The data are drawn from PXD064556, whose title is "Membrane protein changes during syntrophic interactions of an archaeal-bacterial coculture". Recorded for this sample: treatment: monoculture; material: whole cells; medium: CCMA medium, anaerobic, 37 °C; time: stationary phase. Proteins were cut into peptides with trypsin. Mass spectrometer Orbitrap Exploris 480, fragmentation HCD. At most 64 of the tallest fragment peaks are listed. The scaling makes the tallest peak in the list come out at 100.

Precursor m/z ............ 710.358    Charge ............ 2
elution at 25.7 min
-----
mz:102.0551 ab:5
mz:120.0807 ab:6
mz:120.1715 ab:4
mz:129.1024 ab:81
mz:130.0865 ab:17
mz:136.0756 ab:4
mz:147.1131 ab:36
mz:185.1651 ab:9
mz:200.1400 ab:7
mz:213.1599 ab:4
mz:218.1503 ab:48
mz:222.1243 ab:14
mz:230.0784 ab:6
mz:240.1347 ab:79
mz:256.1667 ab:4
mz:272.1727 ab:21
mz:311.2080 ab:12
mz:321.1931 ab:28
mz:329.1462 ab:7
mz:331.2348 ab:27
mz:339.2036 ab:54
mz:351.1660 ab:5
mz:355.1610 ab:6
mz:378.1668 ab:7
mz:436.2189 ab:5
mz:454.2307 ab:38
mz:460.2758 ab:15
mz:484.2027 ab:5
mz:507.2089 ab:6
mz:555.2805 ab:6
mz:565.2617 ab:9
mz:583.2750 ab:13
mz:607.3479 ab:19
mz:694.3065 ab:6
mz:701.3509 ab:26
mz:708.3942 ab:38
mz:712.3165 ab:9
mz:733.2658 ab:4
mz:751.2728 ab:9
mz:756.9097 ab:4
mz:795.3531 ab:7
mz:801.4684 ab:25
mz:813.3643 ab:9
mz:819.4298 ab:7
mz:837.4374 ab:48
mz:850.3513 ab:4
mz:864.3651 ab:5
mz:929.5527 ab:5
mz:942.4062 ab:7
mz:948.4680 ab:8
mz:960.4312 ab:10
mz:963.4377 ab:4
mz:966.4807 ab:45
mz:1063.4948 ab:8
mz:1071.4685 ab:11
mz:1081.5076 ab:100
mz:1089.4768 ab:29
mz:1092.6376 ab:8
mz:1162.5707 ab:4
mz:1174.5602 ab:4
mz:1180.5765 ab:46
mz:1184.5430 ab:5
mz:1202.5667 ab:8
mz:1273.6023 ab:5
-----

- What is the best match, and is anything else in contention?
  [-17.0265]-QKVDEETFEIAK (0.99)

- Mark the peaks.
  E immonium 102.0551 | F immonium 120.0807 | y1-H2O 129.1024 | y1-NH3 130.0865 | y1 147.1131 | y2-H2O 200.1400 | y2 218.1503 | b2-H2O 222.1243 | b2 240.1347 | a3 311.2080 | b3-H2O 321.1931 | y3 331.2348 | b3 339.2036 | int(ETF) 378.1668 | b4-H2O 436.2189 | b4 454.2307 | y4 460.2758 | int(EETF) 507.2089 | a5 555.2805 | b5-H2O 565.2617 | b5 583.2750 | y5 607.3479 | b6-H2O 694.3065 | p-H2O++ 701.3509 | y6 708.3942 | b6 712.3165 | b7-H2O 795.3531 | b7 813.3643 | y7-H2O 819.4298 | y7 837.4374 | y8-H2O 948.4680 | b8 960.4312 | y8 966.4807 | y9-H2O 1063.4948 | b9-H2O 1071.4685 | y9 1081.5076 | b9 1089.4768 | y10-H2O 1162.5707 | a10 1174.5602 | y10 1180.5765 | b10-H2O 1184.5430 | b10 1202.5667 | b11 1273.6023